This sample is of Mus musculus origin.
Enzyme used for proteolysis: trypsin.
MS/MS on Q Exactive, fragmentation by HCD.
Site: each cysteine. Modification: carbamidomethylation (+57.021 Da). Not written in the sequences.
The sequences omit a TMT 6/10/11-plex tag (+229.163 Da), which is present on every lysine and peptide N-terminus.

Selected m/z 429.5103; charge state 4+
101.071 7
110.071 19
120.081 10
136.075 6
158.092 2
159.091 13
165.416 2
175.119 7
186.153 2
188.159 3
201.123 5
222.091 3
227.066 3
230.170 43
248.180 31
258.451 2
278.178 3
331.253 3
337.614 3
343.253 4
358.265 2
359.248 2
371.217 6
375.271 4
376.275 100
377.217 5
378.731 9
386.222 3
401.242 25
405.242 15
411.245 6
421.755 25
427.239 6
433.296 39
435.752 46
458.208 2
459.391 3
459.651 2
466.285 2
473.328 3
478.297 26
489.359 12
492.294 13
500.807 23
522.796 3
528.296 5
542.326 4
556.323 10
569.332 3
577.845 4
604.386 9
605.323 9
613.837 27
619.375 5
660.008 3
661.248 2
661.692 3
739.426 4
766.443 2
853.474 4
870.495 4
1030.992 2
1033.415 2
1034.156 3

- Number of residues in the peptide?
  It contains 10 residues.

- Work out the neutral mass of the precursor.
  Subtract 1.00728 from the m/z and multiply the result by 4: 1714.012 Da.

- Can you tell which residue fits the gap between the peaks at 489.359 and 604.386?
  The observed gap, 115.027, agrees with the residue mass of aspartate (D), 115.027.

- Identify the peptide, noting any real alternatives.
  IREQNLQDIK
How sure: confident
Other contenders: n/a

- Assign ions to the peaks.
  101.07 (imm(Q)), 230.17 (tag ion), 343.25 (b1), 358.27 (y1-H2O), 359.25 (y1-NH3), 376.28 (y1), 378.73 (b4²⁺), 427.24 (b5-NH3²⁺), 435.75 (b5²⁺), 489.36 (y2), 492.29 (b6²⁺), 556.32 (b7²⁺), 604.39 (y3), 605.32 (b8-NH3²⁺), 613.84 (b8²⁺), 739.43 (b4-NH3), 853.47 (b5-NH3), 870.50 (b5)

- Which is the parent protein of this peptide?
  Alpha-adducin (Add1, Q9QYC0), residues 506 to 515.

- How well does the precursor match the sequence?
  Compared with the calculated m/z (429.5109), the error amounts to -1.3 ppm.

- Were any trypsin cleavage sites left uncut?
  1 (after R2).

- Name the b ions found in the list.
  b1, b4, b5, b6, b7 and b8.